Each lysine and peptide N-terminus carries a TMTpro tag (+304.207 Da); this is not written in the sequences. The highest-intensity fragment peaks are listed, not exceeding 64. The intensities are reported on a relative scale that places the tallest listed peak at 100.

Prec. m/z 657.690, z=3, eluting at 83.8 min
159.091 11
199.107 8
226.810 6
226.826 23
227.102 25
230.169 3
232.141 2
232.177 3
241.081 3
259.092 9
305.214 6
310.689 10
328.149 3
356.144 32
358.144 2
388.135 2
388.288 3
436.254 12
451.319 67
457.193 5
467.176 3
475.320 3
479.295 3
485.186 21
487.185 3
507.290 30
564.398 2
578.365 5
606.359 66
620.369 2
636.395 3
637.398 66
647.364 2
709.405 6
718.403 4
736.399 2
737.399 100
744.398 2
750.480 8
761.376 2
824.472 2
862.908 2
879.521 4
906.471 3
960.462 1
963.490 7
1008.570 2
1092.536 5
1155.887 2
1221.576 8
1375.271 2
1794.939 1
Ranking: {"MAVMPEEELWK": 0.99}
Molecular formula: C77[13C]14H145N15[15N]4O24S2
Calculated monoisotopic mass: 1970.0502 Da
Explained intensity: 86%
Residues the ladder does not order: P5-E6
Annotated peaks: 159.091 -> immonium W | 199.107 -> internal-PE-28 | 227.102 -> internal-PE | 241.081 -> internal-EE-18 | 259.092 -> internal-EE | 305.214 -> intact tag | 310.689 -> y2-17(2+) | 356.144 -> internal-PEE | 358.144 -> internal-MPE | 388.135 -> internal-EEE | 436.254 -> b1 | 451.319 -> y1 | 479.295 -> a2 | 485.186 -> internal-PEEE | 487.185 -> internal-MPEE | 507.290 -> b2 | 578.365 -> a3 | 606.359 -> b3 | 620.369 -> y2-17 | 637.398 -> y2 | 709.405 -> a4 | 737.399 -> b4 | 750.480 -> y3 | 879.521 -> y4 | 963.490 -> b6 | 1008.570 -> y5 | 1092.536 -> b7 | 1221.576 -> b8

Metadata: Proteolytic enzyme: trypsin. The measurements were made on Orbitrap Fusion Lumos.